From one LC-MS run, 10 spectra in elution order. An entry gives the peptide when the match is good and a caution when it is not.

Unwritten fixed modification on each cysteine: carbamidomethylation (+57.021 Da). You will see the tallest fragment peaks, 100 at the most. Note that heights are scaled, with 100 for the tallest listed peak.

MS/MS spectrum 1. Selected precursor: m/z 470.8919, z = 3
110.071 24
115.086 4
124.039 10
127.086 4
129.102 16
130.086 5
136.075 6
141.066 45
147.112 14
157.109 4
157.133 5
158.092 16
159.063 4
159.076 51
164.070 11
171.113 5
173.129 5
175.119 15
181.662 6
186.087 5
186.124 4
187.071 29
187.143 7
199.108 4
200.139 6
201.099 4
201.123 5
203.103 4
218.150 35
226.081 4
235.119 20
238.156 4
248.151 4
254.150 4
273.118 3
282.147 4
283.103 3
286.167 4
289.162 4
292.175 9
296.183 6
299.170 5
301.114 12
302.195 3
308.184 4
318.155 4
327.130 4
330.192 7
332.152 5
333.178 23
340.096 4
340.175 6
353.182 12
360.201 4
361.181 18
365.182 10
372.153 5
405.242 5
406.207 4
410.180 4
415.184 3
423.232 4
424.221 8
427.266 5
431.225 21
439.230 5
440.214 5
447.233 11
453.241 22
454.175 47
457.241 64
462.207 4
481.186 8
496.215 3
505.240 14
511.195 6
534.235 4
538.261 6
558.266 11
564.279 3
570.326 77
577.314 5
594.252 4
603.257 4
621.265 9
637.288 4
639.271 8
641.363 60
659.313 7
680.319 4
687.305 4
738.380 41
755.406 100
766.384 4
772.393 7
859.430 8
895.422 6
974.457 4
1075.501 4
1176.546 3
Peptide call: HPTTDSLT(-h2o)ESANR
Estimated confidence: 0.20
Not ruled out: HPTTDSLTE(-h2o)SANR, probability 0.15
The site of the modification is ambiguous.
Assigned peaks (top candidate): y_1 (175.119) | y_2 (289.162) | y_3 (360.201) | y_4 (447.233) | y_6 (659.313) | y_7 (772.393) | y_8 (859.430) | y_9 (974.457) | y_10 (1075.501) | y_10^2 (538.261) | y_11 (1176.546) | b_2 (235.119) | b_6 (639.271) | y_1-H2O (157.109) | y_1-NH3 (158.092) | y_5-H2O (558.266) | b_3-H2O (318.155) | b_5-H2O (534.235) | b_6-H2O (621.265) | H immonium (110.071)

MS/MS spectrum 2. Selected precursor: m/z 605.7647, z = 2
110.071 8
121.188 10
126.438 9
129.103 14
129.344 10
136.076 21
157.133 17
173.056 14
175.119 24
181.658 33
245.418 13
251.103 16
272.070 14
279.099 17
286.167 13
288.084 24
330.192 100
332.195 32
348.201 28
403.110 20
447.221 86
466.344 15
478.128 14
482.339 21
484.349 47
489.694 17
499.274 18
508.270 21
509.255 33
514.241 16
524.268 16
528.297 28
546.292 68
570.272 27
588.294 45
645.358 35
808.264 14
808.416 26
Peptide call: DGDDYVVN(deam)GQK
Estimated confidence: 0.98
Molecular formula: C50H75N13O22 | Precursor mass error: -0.1 ppm | Intensity explained: 35%
Assigned peaks: y_3 (332.195) | y_4 (447.221) | y_5 (546.292) | y_6 (645.358) | y_7 (808.416) | b_2 (173.056) | b_3 (288.084) | b_4 (403.110) | y_1-H2O (129.103) | Y immonium (136.076)

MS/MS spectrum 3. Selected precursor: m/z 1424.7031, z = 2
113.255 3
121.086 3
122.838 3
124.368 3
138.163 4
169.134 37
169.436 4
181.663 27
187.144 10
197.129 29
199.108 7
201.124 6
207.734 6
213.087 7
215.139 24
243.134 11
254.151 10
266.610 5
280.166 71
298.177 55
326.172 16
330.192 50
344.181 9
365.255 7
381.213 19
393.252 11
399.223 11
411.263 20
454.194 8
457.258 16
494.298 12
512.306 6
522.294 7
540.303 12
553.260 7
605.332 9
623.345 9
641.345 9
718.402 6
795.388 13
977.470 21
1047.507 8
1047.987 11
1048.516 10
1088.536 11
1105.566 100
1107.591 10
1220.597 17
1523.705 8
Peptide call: EITPVTLPDGTTVSTDDGPRPGTTYEK at M+1
Estimated confidence: 0.90
Molecular formula: C122H195N31O47 | Intensity explained: 53%
Assigned peaks: y_7 (795.388) | y_10 (1105.566) | y_11 (1220.597) | y_14 (1523.705) | b_2 (243.134) | b_3 (344.181) | b_5 (540.303) | b_6 (641.345) | y_10-NH3 (1088.536) | b_3-H2O (326.172) | b_5-H2O (522.294) | b_6-H2O (623.345) | a_2 (215.139) | a_5 (512.306) | int(TPV-H2O) (280.166) | int(TPV) (298.177) | int(TPVT) (399.223) | int(ITPV) (411.263)

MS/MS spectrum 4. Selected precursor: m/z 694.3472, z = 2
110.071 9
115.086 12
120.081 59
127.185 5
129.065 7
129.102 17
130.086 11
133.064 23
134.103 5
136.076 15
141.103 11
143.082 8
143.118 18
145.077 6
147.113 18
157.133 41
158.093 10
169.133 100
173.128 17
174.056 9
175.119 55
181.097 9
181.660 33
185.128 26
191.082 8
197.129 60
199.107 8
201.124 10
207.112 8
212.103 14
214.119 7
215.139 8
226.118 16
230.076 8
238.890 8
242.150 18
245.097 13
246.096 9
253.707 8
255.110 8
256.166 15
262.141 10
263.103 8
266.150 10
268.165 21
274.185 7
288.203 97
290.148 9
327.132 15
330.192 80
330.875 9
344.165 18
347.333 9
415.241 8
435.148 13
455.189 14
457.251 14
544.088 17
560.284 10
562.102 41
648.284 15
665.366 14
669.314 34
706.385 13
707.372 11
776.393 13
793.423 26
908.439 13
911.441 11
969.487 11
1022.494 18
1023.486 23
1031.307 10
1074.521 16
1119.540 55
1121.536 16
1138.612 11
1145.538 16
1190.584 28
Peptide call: AAVAYLEPHMER at M+1
Estimated confidence: 0.65
Assigned peaks: y_1 (175.119) | y_5 (669.314) | y_7 (911.441) | y_9 (1145.538) | b_2 (143.082) | b_3 (242.150) | y_1-NH3 (158.093) | a_2 (115.086) | H immonium (110.071) | Y immonium (136.076)

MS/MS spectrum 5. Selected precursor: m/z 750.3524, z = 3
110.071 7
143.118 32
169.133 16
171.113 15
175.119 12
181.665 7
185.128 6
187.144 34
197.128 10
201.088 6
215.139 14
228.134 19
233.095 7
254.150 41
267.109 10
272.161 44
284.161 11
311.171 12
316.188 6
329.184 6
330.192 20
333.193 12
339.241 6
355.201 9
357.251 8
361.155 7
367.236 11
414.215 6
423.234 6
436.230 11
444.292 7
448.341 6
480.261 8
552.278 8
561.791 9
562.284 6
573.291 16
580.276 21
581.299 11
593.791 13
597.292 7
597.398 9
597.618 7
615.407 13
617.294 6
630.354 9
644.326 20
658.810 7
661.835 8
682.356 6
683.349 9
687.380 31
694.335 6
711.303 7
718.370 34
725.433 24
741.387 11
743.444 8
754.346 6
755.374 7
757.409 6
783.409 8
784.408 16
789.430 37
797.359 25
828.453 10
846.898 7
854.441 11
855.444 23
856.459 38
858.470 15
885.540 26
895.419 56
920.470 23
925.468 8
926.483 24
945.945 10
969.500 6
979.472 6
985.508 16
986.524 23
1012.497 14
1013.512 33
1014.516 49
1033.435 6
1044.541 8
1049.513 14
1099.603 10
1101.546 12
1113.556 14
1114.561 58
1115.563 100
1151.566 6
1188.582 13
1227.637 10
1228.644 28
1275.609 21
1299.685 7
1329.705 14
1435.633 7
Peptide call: AGVMTPVSACSSGSEAIAHAW(kyn)R
Estimated confidence: 0.85
Molecular formula: C93H149N29O32S2 | Precursor mass error: -0.5 ppm | Intensity explained: 16%
Assigned peaks: y_1 (175.119) | y_3 (436.230) | y_4 (573.291) | y_5 (644.326) | y_6 (757.409) | y_7 (828.453) | y_10 (1101.546) | y_11 (1188.582) | y_12 (1275.609) | y_13 (1435.633) | y_15^2 (797.359) | y_16^2 (846.898) | y_17^2 (895.419) | y_18^2 (945.945) | b_3 (228.134) | H immonium (110.071)

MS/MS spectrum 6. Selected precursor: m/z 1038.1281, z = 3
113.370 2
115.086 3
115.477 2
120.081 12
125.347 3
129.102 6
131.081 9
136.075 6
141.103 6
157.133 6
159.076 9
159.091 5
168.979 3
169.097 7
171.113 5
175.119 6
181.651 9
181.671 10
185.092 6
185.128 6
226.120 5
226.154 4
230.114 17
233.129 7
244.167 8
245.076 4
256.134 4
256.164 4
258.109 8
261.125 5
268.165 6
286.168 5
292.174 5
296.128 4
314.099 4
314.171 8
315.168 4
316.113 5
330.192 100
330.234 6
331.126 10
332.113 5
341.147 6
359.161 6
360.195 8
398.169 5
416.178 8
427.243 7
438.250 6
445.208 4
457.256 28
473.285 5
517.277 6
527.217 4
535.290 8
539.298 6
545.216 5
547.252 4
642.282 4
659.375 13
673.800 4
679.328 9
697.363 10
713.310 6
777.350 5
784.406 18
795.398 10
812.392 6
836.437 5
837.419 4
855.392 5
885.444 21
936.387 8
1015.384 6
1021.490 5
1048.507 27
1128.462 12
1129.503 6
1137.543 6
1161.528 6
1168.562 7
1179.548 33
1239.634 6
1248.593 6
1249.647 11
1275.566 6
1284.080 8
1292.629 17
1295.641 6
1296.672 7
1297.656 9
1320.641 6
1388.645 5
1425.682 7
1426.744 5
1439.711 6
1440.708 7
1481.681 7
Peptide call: SAAADEPAVECGGDDNLFIMYTSGTTGHPK at M+1
Estimated confidence: 0.99
Molecular formula: C131H199N35O49S2 | Intensity explained: 36%
Assigned peaks: y_2 (244.167) | y_4 (438.250) | y_5 (539.298) | y_7 (697.363) | y_8 (784.406) | y_9 (885.444) | y_10 (1048.507) | y_11 (1179.548) | y_12 (1292.629) | y_13 (1439.711) | y_24^2 (1284.080) | b_2 (159.076) | b_3 (230.114) | b_5 (416.178) | b_6 (545.216) | b_7 (642.282) | b_8 (713.310) | b_9 (812.392) | y_1-H2O (129.102) | y_2-H2O (226.154) | y_11-H2O (1161.528) | y_24-NH3^2 (1275.566) | b_5-H2O (398.169) | b_6-H2O (527.217) | a_2 (131.081) | int(AAD) (258.109) | int(PAV) (268.165) | int(ADE) (316.113) | F immonium (120.081) | Y immonium (136.075) | y_13 iso1 (1440.708)

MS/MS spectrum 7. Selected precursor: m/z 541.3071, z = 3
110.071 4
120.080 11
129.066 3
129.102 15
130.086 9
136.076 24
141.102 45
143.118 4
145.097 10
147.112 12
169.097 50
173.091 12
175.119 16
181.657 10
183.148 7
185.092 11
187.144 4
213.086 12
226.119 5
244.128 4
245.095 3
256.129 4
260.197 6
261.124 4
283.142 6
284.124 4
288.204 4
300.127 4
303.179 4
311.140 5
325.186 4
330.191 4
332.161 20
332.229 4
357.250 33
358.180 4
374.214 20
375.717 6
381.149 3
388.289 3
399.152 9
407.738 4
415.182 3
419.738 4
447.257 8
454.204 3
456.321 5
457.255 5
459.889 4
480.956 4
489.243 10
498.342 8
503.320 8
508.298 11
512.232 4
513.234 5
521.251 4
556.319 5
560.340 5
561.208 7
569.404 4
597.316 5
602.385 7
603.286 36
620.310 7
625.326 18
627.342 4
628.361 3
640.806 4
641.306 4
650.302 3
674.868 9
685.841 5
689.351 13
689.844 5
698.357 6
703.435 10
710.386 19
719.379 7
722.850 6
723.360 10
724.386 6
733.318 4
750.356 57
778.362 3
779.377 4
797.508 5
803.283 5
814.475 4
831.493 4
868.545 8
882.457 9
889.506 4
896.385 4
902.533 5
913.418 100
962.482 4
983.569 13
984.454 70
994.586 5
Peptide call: YPM(ox)IVVAQTVDKLK at M+1
Estimated confidence: 0.90
Molecular formula: C74H125N17O21S | Intensity explained: 13%
Assigned peaks: y_1 (147.112) | y_2 (260.197) | y_3 (388.289) | y_4 (503.320) | y_5 (602.385) | y_6 (703.435) | y_7 (831.493) | y_8 (902.533) | b_2 (261.124) | b_4 (521.251) | b_5 (620.310) | b_6 (719.379) | y_1-H2O (129.102) | y_1-NH3 (130.086) | y_7-NH3 (814.475) | y_7-NH3^2 (407.738) | Y immonium (136.076)

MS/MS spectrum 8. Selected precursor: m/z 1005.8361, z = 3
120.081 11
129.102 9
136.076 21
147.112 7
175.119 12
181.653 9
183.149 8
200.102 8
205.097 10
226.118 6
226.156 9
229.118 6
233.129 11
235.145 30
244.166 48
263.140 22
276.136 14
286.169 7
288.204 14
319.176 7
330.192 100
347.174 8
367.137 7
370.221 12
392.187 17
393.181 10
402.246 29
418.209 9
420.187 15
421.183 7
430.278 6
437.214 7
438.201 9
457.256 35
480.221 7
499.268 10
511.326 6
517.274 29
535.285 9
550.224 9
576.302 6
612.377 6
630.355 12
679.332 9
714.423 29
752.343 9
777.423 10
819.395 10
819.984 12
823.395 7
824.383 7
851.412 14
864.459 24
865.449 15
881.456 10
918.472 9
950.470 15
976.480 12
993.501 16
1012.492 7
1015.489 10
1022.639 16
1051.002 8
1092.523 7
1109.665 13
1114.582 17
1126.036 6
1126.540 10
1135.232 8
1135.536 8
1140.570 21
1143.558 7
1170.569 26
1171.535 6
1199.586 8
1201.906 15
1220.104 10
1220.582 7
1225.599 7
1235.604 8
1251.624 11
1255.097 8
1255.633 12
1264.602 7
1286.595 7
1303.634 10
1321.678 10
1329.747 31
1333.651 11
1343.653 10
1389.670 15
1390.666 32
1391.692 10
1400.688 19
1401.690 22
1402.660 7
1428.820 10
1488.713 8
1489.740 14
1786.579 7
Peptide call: YVELAVAQAESGAHVVGPSGMMDGQVAAIR at M+2
Estimated confidence: 0.85
Molecular formula: C129H209N37O42S2 | Intensity explained: 20%
Assigned peaks: y_1 (175.119) | y_2 (288.204) | y_4 (430.278) | y_7 (714.423) | y_12 (1235.604) | y_14 (1389.670) | y_15 (1488.713) | y_26^2 (1255.097) | b_2 (263.140) | b_3 (392.187) | b_5 (576.302) | y_23-NH3^2 (1126.036) | b_11-H2O (1143.558) | b_18-NH3^2 (881.456) | a_2 (235.145) | Y immonium (136.076) | y_23-NH3^2 iso1 (1126.540) | y_14 iso1 (1390.666)

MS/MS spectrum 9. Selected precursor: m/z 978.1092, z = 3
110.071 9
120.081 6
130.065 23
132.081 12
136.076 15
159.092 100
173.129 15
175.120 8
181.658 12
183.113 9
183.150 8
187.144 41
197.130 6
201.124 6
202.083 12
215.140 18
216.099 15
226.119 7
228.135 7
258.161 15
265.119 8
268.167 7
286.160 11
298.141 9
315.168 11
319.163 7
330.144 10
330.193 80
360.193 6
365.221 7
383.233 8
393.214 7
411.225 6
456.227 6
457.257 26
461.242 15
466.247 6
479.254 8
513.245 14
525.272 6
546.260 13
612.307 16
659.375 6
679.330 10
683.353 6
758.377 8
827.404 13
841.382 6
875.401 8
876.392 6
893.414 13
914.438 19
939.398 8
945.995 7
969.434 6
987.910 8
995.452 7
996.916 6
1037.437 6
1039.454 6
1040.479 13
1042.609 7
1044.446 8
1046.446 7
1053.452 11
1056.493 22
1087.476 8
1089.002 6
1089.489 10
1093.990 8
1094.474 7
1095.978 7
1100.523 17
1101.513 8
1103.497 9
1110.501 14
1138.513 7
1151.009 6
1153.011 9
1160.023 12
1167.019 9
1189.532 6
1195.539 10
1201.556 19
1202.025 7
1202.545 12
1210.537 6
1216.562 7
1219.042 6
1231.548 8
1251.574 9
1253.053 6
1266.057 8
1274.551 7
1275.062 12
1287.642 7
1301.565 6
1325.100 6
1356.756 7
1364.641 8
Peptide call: NNTDSAGNSYGCHENYLIVRAGEFSR at M+1
Estimated confidence: 0.30
Assigned peaks: y_1 (175.120) | y_5^2 (298.141) | y_8^2 (461.242) | y_23^2 (1301.565) | b_3 (330.144) | b_18-H2O^2 (996.916) | b_19-H2O^2 (1046.446) | b_21-H2O^2 (1160.023) | b_23-H2O^2 (1253.053) | H immonium (110.071) | F immonium (120.081) | Y immonium (136.076)

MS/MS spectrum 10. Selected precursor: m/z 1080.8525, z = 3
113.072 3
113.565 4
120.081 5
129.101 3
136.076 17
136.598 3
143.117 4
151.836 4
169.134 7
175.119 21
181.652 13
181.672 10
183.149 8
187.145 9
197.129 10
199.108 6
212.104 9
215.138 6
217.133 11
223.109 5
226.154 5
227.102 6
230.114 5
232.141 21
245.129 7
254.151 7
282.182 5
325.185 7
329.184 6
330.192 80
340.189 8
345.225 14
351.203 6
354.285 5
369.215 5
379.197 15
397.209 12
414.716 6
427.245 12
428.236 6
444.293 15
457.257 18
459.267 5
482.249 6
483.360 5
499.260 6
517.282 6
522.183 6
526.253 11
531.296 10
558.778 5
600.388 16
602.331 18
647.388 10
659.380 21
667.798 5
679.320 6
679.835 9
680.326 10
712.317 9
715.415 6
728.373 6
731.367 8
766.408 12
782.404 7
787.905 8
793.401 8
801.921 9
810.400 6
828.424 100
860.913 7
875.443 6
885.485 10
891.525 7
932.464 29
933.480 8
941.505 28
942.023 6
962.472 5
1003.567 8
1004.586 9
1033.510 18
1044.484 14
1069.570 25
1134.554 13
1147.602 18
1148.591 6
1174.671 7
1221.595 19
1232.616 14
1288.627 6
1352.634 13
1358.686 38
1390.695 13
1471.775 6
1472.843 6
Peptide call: TIPVLGNGDIYDAGDALAMMSTTGCDGVVIGR at M+1
Estimated confidence: 0.85
Molecular formula: C136H223N37O48S3 | Intensity explained: 22%
Assigned peaks: y_1 (175.119) | y_2 (232.141) | y_3 (345.225) | y_4 (444.293) | y_6 (600.388) | y_7 (715.415) | y_8 (875.443) | y_9 (932.464) | y_10 (1033.510) | y_11 (1134.554) | y_12 (1221.595) | y_13 (1352.634) | b_2 (215.138) | y_11-H2O^2 (558.778) | y_17-H2O^2 (860.913) | b_2-H2O (197.129) | a_2 (187.145) | Y immonium (136.076)

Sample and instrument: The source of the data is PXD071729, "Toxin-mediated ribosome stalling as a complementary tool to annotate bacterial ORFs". The sample derives from Mycobacterium tuberculosis H37Rv. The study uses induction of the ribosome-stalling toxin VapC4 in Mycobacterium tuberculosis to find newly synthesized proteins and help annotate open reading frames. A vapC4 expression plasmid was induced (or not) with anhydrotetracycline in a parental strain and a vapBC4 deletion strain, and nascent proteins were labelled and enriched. The peptides result from digestion with trypsin. Recorded on Orbitrap Eclipse.